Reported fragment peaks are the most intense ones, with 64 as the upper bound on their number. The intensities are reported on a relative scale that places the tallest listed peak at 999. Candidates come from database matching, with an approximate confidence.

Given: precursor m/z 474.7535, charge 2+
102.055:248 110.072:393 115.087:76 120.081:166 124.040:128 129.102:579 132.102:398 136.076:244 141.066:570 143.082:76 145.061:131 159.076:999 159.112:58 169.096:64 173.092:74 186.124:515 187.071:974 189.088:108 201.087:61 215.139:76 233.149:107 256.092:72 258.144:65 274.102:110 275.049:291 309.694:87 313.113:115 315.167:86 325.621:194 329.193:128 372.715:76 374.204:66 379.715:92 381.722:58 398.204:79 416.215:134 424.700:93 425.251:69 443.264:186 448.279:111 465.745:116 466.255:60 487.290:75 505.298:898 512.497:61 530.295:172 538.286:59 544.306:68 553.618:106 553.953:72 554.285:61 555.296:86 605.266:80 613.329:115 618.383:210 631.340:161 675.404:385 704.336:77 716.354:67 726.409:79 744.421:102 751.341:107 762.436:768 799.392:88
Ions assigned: [(132.102, "y1 +L"), (233.149, "y2 +T"), (448.279, "y4 +KS"), (505.298, "y5 +G"), (618.383, "y6 +L"), (309.694, "y6(2+)"), (675.404, "y7 +G"), (762.436, "y8 +S"), (381.722, "y8(2+)"), (187.071, "b2 +GE"), (274.102, "b3 +S"), (315.167, "b7(2+)"), (716.354, "b8 +S"), (215.139, "y2-18"), (487.290, "y5-18"), (744.421, "y8-18"), (372.715, "y8-18(2+)"), (256.092, "b3-18"), (313.113, "b4-18"), (799.392, "b9-18"), (159.076, "a2"), (465.745, "precursor-18(2+)"), (145.061, "internal-SG"), (186.124, "internal-GK"), (189.088, "internal-ST"), (258.144, "internal-SGL"), (374.204, "internal-GKST"), (102.055, "imm. E")]
Leading candidate: GESGLGKSTL
Conf.: medium, 70%
Close rivals: GQ[Deamidated]SGLGKSTL, very low, 20%
More than one peptide fits the precursor and some of the fragments.
Measured neutral mass: 947.492 Da

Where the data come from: The analysed material came from Homo sapiens. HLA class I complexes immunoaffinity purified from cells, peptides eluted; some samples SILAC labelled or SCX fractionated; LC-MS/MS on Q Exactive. Fragmentation by HCD.